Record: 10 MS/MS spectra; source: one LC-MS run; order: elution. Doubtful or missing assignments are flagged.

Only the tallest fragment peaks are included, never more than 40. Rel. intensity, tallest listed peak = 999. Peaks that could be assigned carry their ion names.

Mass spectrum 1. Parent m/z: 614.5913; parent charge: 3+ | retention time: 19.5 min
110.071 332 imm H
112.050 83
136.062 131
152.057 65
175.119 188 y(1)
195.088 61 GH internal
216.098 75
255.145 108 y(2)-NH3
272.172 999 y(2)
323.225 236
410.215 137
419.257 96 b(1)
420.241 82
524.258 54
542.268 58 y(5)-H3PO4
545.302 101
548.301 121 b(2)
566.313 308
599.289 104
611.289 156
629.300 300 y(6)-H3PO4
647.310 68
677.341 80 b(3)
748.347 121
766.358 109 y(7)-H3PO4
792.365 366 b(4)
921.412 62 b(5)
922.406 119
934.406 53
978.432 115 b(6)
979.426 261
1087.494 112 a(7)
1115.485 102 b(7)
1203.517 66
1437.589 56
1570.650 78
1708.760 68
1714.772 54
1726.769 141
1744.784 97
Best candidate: [TMTpro]-NEEDEGHSNSS[Phospho]PR, 0.90; [TMTpro]-NEEDEGHSNS[Phospho]SPR, 0.05
The fragments leave the site open.
Chemical formula: C63[13C]7H110N21[15N]2O33P
Monoisotopic mass: 1840.7550 Da
Protein match: Heterogeneous nuclear ribonucleoprotein D0 (Hnrnpd, Q60668)

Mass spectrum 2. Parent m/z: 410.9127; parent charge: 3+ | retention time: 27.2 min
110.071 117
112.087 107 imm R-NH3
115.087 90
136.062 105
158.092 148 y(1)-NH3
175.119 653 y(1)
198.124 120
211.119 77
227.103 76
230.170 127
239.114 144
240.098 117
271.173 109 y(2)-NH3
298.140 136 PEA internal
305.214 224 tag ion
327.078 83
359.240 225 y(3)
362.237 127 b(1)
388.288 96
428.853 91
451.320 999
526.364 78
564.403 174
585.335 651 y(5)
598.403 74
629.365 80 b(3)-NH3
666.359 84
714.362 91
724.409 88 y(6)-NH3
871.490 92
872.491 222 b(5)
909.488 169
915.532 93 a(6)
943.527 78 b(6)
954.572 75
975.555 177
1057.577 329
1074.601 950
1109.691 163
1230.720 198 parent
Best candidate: [TMTpro]-GQRPEAIR, 0.99
Chemical formula: C46[13C]7H92N16[15N]2O15
Monoisotopic mass: 1229.7165 Da
Protein match: EH domain-containing protein 2 (Ehd2, Q8BH64)

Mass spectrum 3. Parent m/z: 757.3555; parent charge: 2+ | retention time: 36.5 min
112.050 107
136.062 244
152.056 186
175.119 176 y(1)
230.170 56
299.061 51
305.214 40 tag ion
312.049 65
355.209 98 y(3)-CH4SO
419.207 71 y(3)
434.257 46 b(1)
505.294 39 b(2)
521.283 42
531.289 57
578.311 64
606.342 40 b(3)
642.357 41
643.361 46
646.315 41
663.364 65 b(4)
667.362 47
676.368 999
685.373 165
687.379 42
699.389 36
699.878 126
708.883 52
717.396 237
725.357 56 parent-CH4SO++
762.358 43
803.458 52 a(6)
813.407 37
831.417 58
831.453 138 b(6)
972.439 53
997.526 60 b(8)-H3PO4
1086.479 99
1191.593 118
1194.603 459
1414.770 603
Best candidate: [TMTpro]-EATGPAPS[Phospho]PM[Oxidation]R, 0.90
Chemical formula: C54[13C]7H102N15[15N]2O23PS
Monoisotopic mass: 1512.6968 Da
Protein match: Cell division cycle protein 20 homolog (Cdc20, Q9JJ66)

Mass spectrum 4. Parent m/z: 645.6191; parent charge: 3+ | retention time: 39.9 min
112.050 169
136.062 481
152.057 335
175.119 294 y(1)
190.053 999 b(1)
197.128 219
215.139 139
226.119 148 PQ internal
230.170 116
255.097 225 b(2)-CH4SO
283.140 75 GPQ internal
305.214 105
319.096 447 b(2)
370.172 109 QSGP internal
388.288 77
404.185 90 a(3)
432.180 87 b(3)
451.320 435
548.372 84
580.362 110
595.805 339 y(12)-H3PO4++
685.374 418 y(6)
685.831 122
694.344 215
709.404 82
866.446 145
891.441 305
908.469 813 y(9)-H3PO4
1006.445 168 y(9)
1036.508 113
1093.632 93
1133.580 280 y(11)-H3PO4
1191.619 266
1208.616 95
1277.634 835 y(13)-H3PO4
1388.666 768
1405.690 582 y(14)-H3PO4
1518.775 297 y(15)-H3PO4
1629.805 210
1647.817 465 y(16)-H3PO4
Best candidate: [Acetyl]-M[Oxidation]EIQSGPQPGS[Phospho]PGRAER, 0.99
Chemical formula: C75H124N25O31PS
Monoisotopic mass: 1933.8353 Da
Protein match: Tubulin--tyrosine ligase-like protein 12 (Ttll12, Q3UDE2)

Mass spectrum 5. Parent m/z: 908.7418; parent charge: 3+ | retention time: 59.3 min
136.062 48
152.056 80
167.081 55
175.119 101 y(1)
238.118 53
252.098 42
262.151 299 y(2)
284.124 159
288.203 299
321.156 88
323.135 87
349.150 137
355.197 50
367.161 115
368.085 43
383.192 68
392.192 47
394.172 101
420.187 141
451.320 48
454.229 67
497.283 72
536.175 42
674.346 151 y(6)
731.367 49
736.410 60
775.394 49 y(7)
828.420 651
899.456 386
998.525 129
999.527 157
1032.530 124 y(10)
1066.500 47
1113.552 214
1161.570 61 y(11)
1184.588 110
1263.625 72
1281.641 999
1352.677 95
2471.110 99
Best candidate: [TMTpro]-RNSEGSEAS[Phospho]C[Carbamidomethyl]TEGSLTPSLDSR, 0.35; [TMTpro]-RNSEGS[Phospho]EASC[Carbamidomethyl]TEGSLTPSLDSR, 0.25; [TMTpro]-RNSEGSEASC[Carbamidomethyl]T[Phospho]EGSLTPSLDSR, 0.20; [TMTpro]-RNS[Phospho]EGSEASC[Carbamidomethyl]TEGSLTPSLDSR, 0.10
The fragments leave the site open.
Protein match: Rho GTPase-activating protein 21 (Arhgap21, Q6DFV3)

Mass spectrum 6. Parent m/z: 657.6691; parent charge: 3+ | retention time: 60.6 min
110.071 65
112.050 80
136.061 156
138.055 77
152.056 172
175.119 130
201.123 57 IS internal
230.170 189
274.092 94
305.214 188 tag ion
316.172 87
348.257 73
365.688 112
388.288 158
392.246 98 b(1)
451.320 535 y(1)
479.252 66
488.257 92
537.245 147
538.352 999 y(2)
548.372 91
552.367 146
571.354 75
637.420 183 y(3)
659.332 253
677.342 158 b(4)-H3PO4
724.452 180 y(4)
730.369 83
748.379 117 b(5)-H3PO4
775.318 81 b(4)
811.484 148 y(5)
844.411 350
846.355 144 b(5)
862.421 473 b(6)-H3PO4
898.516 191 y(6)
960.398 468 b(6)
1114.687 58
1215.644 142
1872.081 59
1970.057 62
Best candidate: [TMTpro]-SS[Phospho]SEANISSSVSK[TMTpro], 0.55; [TMTpro]-SSS[Phospho]EANISSSVSK[TMTpro], 0.45
The fragments leave the site open.
Protein match: CDKN2A-interacting protein (Cdkn2aip, Q8BI72)

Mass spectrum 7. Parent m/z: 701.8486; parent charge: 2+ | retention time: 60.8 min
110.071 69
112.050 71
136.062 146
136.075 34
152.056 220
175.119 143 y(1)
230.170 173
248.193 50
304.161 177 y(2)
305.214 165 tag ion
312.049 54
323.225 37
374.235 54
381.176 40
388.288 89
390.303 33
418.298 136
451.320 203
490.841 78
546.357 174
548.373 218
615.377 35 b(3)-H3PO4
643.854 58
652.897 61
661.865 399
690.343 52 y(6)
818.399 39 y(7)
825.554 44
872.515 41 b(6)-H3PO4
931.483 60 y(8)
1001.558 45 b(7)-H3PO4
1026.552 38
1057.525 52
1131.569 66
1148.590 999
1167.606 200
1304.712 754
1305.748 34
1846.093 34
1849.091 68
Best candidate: [TMTpro]-S[Phospho]LQSVAEER, 0.90
Chemical formula: C49[13C]7H97N14[15N]2O23P
Monoisotopic mass: 1401.6826 Da
Protein match: Large ribosomal subunit protein eL15 (Rpl15, Q9CZM2)

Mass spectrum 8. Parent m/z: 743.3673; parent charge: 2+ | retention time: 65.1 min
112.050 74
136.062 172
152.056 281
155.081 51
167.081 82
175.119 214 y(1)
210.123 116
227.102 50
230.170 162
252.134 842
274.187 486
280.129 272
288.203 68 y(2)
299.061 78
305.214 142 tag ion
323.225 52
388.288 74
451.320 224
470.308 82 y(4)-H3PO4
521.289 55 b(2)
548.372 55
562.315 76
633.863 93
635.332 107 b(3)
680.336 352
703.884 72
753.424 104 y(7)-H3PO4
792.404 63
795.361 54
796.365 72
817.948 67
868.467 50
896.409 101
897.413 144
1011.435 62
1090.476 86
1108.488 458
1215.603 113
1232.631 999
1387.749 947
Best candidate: [TMTpro]-SENPGEIS[Phospho]LR, 0.90
Chemical formula: C53[13C]7H102N15[15N]2O24P
Monoisotopic mass: 1484.7197 Da
Protein match: Sorting nexin-18 (Snx18, Q91ZR2)

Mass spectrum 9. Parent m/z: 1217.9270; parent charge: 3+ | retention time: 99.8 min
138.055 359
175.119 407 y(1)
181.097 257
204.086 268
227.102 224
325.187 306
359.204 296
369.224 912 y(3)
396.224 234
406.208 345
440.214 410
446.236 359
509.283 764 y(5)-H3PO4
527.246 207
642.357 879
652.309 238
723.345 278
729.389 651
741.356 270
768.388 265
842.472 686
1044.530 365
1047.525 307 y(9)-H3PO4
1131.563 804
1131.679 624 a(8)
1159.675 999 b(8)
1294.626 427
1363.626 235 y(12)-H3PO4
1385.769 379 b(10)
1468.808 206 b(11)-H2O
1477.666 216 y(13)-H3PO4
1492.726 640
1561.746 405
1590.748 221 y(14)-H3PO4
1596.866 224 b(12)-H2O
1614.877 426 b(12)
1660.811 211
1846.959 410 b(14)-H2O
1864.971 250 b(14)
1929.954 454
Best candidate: [TMTpro]-RVVANVSEPETQYSVLNSNDYFIDAS[Phospho]PPR, 0.90
Chemical formula: C151[13C]7H245N40[15N]2O55P
Monoisotopic mass: 3650.7579 Da
Protein match: Lysine-rich nucleolar protein 1 (Knop1, Q9Z2Q2)

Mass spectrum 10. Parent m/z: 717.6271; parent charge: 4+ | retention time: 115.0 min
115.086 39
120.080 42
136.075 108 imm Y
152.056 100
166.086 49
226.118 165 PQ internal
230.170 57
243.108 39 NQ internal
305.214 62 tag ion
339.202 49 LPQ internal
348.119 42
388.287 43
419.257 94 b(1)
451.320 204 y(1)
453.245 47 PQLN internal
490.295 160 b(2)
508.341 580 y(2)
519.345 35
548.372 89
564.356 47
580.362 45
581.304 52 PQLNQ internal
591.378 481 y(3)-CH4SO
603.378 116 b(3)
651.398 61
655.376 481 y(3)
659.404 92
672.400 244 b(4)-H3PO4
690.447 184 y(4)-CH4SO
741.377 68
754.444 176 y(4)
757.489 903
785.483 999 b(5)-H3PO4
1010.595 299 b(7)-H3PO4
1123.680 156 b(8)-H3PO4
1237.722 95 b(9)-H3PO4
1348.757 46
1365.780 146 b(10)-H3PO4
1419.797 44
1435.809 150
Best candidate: [TMTpro]-NAIS[Phospho]LPQLNQATYDSLVM[Oxidation]GK[TMTpro], 0.99
Chemical formula: C110[13C]14H206N27[15N]4O41PS
Monoisotopic mass: 2866.4797 Da
Protein match: Cdc42 effector protein 1 (Cdc42ep1, Q91W92)

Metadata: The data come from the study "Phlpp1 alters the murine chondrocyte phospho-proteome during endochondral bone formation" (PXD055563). Source organism: Mus musculus. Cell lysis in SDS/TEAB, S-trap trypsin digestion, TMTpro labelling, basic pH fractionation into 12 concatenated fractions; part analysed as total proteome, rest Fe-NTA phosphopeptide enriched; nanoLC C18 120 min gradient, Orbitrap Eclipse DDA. The sample: material: chondrocytes; extract: phosphopeptide enriched (Fe-NTA); fraction: 06. Proteolysis: trypsin.